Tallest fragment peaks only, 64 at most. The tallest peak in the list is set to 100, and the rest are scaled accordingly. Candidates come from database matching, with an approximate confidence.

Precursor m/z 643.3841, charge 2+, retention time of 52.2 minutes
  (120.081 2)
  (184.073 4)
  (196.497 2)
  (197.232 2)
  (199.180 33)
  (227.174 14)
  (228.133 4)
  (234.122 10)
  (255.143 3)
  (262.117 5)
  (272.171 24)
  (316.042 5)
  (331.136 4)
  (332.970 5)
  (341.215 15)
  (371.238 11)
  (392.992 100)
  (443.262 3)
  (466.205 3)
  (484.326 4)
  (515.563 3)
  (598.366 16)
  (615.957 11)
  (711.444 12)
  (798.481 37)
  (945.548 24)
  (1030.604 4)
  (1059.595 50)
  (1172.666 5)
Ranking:
- LLNFSINLVPR [99%]
Mods: none; Mass error: -1.4 ppm; Bond coverage: 9 of 10; Protein: Minichromosome maintenance domain-containing protein 2 (MCMDC2, Q4G0Z9); Location: 359-369; Measured neutral mass: 1284.754 Da; Order taken from the database: P10-R11
Annotation: 120.081 (imm(F)); 199.180 (a2); 227.174 (b2); 228.133 (internal-LN); 234.122 (internal-NF-28); 255.143 (y2-17); 262.117 (internal-NF); 272.171 (y2); 341.215 (b3); 371.238 (y3); 484.326 (y4); 598.366 (y5); 711.444 (y6); 798.481 (y7); 945.548 (y8); 1059.595 (y9); 1172.666 (y10)

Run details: Species sampled: Homo sapiens. The digest was prepared with trypsin. The data were collected using HCD fragmentation.